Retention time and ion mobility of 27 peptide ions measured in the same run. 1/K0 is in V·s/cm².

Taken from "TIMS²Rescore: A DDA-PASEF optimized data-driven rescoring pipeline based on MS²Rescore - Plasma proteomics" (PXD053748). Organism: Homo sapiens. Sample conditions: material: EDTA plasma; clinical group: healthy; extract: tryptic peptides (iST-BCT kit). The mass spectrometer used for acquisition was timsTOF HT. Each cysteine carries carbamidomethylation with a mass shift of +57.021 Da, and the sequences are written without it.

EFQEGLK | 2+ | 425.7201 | 18.6 min | 0.794
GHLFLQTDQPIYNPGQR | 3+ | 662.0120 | 46.3 min | 0.893
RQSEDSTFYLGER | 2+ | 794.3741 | 30.7 min | 1.018
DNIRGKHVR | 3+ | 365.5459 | 2.5 min | 0.710
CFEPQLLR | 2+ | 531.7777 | 45.3 min | 0.922
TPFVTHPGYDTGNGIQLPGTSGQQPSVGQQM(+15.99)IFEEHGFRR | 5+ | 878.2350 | 48.0 min | 1.067
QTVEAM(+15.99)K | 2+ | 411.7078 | 5.1 min | 0.780
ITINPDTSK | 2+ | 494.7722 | 20.6 min | 0.837
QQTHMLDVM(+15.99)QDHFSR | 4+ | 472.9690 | 29.0 min | 0.827
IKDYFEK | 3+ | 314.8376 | 20.8 min | 0.684
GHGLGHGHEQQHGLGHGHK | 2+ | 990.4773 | 3.8 min | 1.157
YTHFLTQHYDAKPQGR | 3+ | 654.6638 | 21.3 min | 0.880
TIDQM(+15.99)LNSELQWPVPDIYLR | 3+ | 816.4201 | 52.0 min | 0.975
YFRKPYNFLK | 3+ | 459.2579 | 33.5 min | 0.795
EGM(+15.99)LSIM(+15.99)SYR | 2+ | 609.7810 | 32.2 min | 0.920
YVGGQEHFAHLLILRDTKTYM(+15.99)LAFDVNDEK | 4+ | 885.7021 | 49.3 min | 1.048
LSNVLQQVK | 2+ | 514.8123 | 34.0 min | 0.863
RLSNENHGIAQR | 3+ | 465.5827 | 6.4 min | 0.796
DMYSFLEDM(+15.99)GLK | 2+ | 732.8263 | 51.3 min | 1.023
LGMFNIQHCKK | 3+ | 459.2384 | 27.4 min | 0.759
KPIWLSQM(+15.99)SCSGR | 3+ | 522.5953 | 29.2 min | 0.818
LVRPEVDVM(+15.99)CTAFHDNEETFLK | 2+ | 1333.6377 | 47.2 min | 1.266
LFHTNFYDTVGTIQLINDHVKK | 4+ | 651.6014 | 49.5 min | 0.907
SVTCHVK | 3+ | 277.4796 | 4.8 min | 0.652
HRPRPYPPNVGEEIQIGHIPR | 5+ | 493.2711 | 41.4 min | 0.798
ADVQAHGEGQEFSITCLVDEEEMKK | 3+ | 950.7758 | 48.5 min | 1.170
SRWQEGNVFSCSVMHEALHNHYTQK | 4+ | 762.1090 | 45.2 min | 0.973